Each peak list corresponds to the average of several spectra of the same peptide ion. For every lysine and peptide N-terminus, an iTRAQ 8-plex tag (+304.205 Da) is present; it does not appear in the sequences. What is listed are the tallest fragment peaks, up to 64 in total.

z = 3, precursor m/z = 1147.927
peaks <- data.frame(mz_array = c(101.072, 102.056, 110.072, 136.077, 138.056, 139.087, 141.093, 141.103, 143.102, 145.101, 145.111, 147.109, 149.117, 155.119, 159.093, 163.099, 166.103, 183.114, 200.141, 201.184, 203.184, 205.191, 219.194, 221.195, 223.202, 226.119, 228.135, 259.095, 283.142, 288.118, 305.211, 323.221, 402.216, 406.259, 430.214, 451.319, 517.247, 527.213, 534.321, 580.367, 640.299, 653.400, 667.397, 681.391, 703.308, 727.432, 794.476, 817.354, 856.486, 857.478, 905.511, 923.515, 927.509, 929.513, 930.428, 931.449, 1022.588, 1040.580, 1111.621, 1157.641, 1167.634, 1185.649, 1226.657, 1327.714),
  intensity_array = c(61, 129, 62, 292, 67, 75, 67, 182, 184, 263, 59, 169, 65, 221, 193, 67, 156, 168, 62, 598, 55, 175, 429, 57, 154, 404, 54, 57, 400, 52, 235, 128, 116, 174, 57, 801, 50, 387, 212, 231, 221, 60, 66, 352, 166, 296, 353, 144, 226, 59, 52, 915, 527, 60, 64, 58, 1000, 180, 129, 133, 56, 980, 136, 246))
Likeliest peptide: TQFLEVYPQGFSGENITDAIAEFEK
Confidence in the match: almost certain, 99%
Also possible: n/a
Modified residues: only the fixed ones; Molecular formula: C143[13C]14H237N35[15N]2O49; Monoisotopic mass: 3440.7601 Da; Backbone bonds with an ion: 16 of 24; Protein: Cytochrome c peroxidase Ccp (ccp, P37197); Residues: 291-315; Organism: Escherichia coli
Peak identities: b6 = 1022.588 | b7 = 1185.649 | b5 = 923.515 | y1 = 451.319 | y5 = 927.509 | int PQ = 226.119 | int PQG = 283.142 | b4 = 794.476 | b3 = 681.391 | y3 = 727.432 | imm. Y = 136.077 | y9 = 1327.714 | cleaved tag = 305.211 | y2 = 580.367 | y4 = 856.486 | b2 = 534.321 | y6 = 1040.580 | b1 = 406.259 | y8 = 1226.657 | a7 = 1157.641 | y7 = 1111.621 | imm. E = 102.056 | int NI-CO = 200.141 | imm. Q = 101.072 | a3 = 653.400 | y4+i = 857.478 | int PQGF = 430.214 | b7-H2O = 1167.634 | int NI = 228.135 | int TDA = 288.118 | b5-H2O = 905.511 | int PQGFS = 517.247

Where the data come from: Species sampled: Escherichia coli. Fragmentation technique: HCD.